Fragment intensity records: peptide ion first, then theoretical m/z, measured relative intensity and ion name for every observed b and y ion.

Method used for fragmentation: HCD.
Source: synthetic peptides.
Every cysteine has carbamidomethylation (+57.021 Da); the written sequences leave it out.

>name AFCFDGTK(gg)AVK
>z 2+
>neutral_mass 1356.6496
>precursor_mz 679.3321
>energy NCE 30
mass         RA           label
--------------------------------------
147.113      0.20         y1
219.113      0.26         b2
246.181      0.11         y2
317.218      0.11         y3
379.143      0.42         b3
416.730      0.01         y7^2
490.264      0.01         y8^2
559.356      0.11         y4
570.279      0.49         y9^2
641.239      0.02         b5
643.814      0.12         y10^2
660.404      0.08         y5
717.425      0.54         y6
832.452      0.87         y7
979.521      1.00         y8
1041.446     0.02         b8
1112.483     0.02         b9
1139.551     0.61         y9
1211.551     0.02         b10
$$$$

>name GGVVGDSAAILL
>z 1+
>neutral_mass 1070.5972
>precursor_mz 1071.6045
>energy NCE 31
mass         RA           label
--------------------------------------
214.119      0.32         b3
245.186      0.07         y2
313.187      0.30         b4
370.208      0.05         b5
485.235      0.26         b6
572.267      0.15         b7
643.305      0.30         b8
714.342      1.00         b9
827.426      0.46         b10
940.510      0.10         b11
$$$$

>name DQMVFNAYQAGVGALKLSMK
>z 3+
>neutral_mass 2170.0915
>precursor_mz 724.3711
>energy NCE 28
mass         RA           label
--------------------------------------
147.113      0.12         y1
244.093      0.77         b2
278.153      0.02         y2
365.185      0.04         y3
375.133      0.42         b3
474.202      0.12         b4
606.364      0.02         y5
683.382      0.12         y13^2
718.900      0.10         y14^2
775.922      0.27         y15^2
847.507      0.12         y8
849.456      1.00         y16^2
898.990      0.46         y17^2
964.510      0.50         y18^2
1003.597     0.08         y10
1074.634     0.06         y11
1202.693     0.06         y12
$$$$

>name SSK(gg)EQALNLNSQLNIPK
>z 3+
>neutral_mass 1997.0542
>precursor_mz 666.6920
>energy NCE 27
mass         RA           label
--------------------------------------
147.113      0.12         y1
175.071      0.06         b2
244.166      1.00         y2
357.250      0.14         y3
373.177      0.05         b6^2
417.209      0.12         b3
429.719      0.05         b7^2
457.259      0.05         y8^2
471.293      0.15         y4
486.741      0.10         b8^2
543.283      0.11         b9^2
546.252      0.09         b4
584.377      0.21         y5
643.820      0.06         b11^2
674.310      0.16         b5
712.435      0.23         y6
745.348      0.45         b6
799.467      0.57         y7
821.413      0.07         b14^2
858.432      0.26         b7
912.502      0.06         y15^2
913.510      0.83         y8
972.474      0.36         b8
1026.594     0.22         y9
1085.559     0.08         b9
1140.637     0.25         y10
$$$$

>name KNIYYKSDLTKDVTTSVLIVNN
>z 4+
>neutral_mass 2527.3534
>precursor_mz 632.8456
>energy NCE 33
mass         RA           label
--------------------------------------
133.061      1.00         y1
243.145      0.05         b2
247.104      0.66         y2
346.172      0.11         y3
356.229      0.09         b3
459.256      0.01         y4
506.759      0.02         b8^2
519.293      0.06         b4
563.301      0.02         b9^2
613.824      0.01         b10^2
619.991      0.07         b16^3
653.014      0.04         b17^3
677.872      0.01         b11^2
682.356      0.07         b5
690.709      0.03         b18^3
735.385      0.06         b12^2
784.920      0.06         b13^2
810.451      0.04         b6
835.443      0.05         b14^2
885.967      0.04         b15^2
897.483      0.02         b7
929.483      0.13         b16^2
979.017      0.26         b17^2
1012.510     0.02         b8
1035.560     0.20         b18^2
1092.102     0.03         b19^2
1125.594     0.02         b9
1226.642     0.01         b10
$$$$